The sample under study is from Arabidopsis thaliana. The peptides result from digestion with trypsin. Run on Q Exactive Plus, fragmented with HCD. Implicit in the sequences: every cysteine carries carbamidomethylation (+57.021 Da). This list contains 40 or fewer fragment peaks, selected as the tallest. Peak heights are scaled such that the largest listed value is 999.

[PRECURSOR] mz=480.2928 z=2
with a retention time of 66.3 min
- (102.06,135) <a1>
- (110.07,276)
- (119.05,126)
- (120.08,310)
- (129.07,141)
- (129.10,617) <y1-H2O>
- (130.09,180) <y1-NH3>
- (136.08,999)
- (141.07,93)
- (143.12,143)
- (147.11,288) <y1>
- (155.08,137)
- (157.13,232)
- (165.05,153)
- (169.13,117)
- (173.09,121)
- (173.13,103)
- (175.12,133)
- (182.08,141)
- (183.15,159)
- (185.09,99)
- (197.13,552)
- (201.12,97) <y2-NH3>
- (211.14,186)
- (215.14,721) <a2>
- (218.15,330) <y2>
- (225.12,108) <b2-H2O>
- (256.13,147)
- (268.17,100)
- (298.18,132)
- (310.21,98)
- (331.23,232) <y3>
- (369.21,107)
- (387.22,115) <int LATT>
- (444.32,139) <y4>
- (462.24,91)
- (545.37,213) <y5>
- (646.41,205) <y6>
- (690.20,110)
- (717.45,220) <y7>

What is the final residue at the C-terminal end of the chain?
Residue: lysine (K).

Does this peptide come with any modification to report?
No, none.

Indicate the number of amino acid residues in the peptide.
Its length is 9 residues.

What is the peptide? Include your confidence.
ELATTLLAK
Estimated probability: 99%

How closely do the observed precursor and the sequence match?
From the calculated m/z, 480.2922, an error of +1.2 ppm follows.